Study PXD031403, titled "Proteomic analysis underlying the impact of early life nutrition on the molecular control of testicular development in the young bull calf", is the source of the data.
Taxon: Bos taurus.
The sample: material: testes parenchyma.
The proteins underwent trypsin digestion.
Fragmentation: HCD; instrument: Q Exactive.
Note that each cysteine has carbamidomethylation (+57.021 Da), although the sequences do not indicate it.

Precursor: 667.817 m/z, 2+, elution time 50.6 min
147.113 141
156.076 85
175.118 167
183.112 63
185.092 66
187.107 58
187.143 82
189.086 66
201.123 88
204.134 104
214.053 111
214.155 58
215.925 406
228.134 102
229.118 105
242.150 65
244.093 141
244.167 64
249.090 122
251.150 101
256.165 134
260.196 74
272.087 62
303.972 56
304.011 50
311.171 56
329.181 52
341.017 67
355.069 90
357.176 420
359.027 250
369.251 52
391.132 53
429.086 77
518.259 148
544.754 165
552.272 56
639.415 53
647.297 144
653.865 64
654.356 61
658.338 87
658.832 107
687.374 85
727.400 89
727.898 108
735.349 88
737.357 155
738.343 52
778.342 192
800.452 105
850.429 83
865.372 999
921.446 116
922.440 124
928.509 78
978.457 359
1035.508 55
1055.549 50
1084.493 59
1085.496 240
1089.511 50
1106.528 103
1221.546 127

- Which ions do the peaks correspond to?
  [(175.12, "y1 +R"), (518.26, "y4 +EVD"), (647.30, "y5 +E"), (778.34, "y6 +M"), (865.37, "y7 +S"), (978.46, "y8 +I"), (1106.53, "y9 +Q"), (1221.55, "y10 +D"), (229.12, "b2 +ID"), (357.18, "b3 +Q"), (544.75, "y9-H2O++"), (201.12, "a2"), (329.18, "a3")]

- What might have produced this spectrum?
  IDQISMEEVDR (confidence 0.99)

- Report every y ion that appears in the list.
  y1, y4, y5, y6, y7, y8, y9 and y10.

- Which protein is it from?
  Developmentally-regulated GTP-binding protein 2 (DRG2, Q58D56), residues 248 to 258.

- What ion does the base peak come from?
  The peak at m/z 865.372 is the ion y7, which here means the last 7 residues (SMEEVDR), charge 1+.